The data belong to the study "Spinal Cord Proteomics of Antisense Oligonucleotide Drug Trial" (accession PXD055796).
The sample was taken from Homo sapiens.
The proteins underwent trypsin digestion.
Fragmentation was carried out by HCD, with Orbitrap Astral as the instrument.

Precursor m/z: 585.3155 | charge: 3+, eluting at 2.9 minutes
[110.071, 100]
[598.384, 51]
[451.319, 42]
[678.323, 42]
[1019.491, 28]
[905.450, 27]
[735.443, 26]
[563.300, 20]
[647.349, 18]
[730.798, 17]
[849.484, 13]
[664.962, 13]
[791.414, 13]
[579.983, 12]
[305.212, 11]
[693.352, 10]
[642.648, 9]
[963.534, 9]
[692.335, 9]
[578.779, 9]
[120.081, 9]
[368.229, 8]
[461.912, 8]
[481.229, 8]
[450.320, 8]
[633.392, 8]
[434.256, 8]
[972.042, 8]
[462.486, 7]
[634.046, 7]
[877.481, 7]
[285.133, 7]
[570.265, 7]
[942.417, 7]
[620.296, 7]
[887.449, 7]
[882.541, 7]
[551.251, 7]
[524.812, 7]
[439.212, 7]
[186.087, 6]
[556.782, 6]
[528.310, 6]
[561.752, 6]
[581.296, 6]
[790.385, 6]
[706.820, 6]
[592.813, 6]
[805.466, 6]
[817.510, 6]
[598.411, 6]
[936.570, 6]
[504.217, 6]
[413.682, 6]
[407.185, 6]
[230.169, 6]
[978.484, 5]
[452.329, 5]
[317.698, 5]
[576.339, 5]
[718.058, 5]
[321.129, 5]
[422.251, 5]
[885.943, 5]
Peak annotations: y1 (451.32); y2 (598.38); y3 (735.44); y3++ (368.23); y4 (849.48); y5 (963.53); b1 (434.26); b2 (563.30); b3 (678.32); b4 (791.41); b5 (905.45); b6 (1019.49); b7++ (578.78); b5-H2O (887.45); b7-NH3++ (570.27); internal HF (285.13); imm(H) (110.07); imm(F) (120.08); cleaved tag (305.21)
Proposed sequence: [TMTpro]-EEDLNNHFK[TMTpro] [0.99]
Mods: a TMTpro tag on the N-terminus and a TMTpro tag on K9
Formula: C65[13C]14H122N16[15N]4O24
Explained intensity: 57%
Bonds covered: 8 of 8
Source protein: 3-hydroxyisobutyryl-CoA hydrolase, mitochondrial (HIBCH, Q6NVY1)
Taxon: Homo sapiens
Measured neutral mass: 1752.925 Da